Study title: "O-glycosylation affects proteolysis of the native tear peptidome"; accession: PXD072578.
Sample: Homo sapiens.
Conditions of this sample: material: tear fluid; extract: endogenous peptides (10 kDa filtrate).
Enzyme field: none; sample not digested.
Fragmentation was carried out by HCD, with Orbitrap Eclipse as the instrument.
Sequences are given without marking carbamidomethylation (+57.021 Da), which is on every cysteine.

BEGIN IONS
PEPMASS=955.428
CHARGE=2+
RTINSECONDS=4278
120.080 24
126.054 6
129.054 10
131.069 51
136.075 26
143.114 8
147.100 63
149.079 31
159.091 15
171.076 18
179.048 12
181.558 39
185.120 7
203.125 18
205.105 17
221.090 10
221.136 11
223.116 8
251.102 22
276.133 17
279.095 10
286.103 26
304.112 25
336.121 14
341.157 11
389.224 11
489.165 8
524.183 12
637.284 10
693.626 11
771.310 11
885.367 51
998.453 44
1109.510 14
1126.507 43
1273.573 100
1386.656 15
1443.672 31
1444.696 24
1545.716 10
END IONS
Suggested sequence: STDYGIFQINSRYWC (prob. 0.99)
Elemental formula: C86H120N22O26S
Monoisotopic mass: 1908.8465 Da
Matched intensity: 58%
Organism: Homo sapiens
Order not shown by the fragments: S1-D3, S11-Y13
Fragment assignments:
  120.08 imm(F)
  136.08 imm(Y)
  159.09 imm(W)
  171.08 b(2)-H2O
  179.05 y(1)
  221.09 int(YG)
  251.10 int(DY-CO)
  276.13 int(FQ)
  279.10 int(DY)
  286.10 b(3)-H2O
  304.11 b(3)
  637.28 b(6)
  771.31 y(5)
  885.37 y(6)
  998.45 y(7)
  1126.51 y(8)
  1273.57 y(9)
  1386.66 y(10)
  1443.67 y(11)
  1545.72 b(13)